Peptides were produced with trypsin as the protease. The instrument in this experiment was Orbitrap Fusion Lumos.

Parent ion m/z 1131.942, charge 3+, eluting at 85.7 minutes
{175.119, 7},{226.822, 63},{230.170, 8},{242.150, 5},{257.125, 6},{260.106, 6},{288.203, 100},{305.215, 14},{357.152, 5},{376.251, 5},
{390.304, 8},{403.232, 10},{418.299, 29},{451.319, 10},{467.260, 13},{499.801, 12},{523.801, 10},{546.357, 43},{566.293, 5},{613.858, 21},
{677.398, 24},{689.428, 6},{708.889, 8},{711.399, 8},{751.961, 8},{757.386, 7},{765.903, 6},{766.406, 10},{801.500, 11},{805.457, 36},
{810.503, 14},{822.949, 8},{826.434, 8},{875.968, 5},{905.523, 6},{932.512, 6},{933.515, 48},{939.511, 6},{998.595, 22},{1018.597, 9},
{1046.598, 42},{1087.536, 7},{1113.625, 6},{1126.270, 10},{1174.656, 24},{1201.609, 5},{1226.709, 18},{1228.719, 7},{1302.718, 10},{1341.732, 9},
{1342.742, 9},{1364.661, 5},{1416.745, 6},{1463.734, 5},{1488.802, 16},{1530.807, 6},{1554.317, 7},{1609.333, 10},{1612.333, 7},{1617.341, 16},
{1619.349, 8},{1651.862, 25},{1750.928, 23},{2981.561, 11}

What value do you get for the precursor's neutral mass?
It is 3392.804 Da, since (m/z − 1.00728) × 3 gives that value.

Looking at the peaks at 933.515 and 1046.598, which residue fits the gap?
They sit 113.083 apart, and that matches leucine or isoleucine (L/I) (residue mass 113.084).

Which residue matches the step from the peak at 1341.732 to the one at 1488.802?
A gap of 147.070 fits phenylalanine (F), residue mass 147.068.

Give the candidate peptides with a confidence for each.
(tmtpro)-LQMQQLQQNNIVYFDLDK(tmtpro)YDIR
Match probability: 99%
Also possible: n/a

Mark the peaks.
y1 175.119, int QL 242.150, int QQ 257.125, int QM 260.106, y2 288.203, whole tag 305.215, int QNN 357.152, a1 390.304, y3 403.232, b1 418.299, y5²⁺ 499.801, b2 546.357, y4 566.293, y7²⁺ 613.858, b3 677.398, int DK(tmtpro)Y 711.399, b4 805.457, y10²⁺ 826.434, y11²⁺ 875.968, a5 905.523, y12²⁺ 932.512, b5 933.515, y5 998.595, a6 1018.597, b6 1046.598, y6 1113.625, precursor-NH3³⁺ 1126.270, b7 1174.656, y7 1226.709, b8 1302.718, y8 1341.732, y8+i 1342.742, y9 1488.802, b10 1530.807, y10 1651.862, y11 1750.928

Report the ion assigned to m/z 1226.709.
The peak at m/z 1226.709 belongs to y7, i.e. the last 7 residues (LDKYDIR), charge 1+.

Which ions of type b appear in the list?
b1, b2, b3, b4, b5, b6, b7, b8 and b10.

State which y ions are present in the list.
y1, y2, y3, y4, y5, y6, y7, y8, y9, y10, y11 and y12.